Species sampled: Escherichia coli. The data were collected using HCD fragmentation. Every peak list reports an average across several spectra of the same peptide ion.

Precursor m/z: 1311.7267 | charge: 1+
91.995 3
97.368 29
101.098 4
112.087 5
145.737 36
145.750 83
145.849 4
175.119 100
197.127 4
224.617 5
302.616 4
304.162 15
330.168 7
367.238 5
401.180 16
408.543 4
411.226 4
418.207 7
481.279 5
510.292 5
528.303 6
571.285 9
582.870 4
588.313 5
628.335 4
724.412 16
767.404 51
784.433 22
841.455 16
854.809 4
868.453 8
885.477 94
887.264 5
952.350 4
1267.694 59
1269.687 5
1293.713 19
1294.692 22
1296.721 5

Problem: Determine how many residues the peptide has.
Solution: Residue count: 12.

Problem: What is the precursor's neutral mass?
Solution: A neutral mass of 1310.719 Da follows from (m/z − 1.00728) × 1.

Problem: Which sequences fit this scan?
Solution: VVVETPVGLNER (prob. 0.99)

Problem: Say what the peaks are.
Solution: 112.087: R-NH3 immonium, 175.119: y1, 197.127: internal PV, 304.162: y2, 330.168: internal VET, 367.238: internal PVGL, 418.207: y3, 481.279: internal PVGLN, 528.303: b5, 588.313: y5, 767.404: y7-NH3, 784.433: y7, 868.453: y8-NH3, 885.477: y8, 1293.713: precursor-H2O, 1294.692: precursor-NH3

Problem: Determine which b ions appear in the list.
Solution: b5.

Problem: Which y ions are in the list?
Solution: y1, y2, y3, y5, y7 and y8.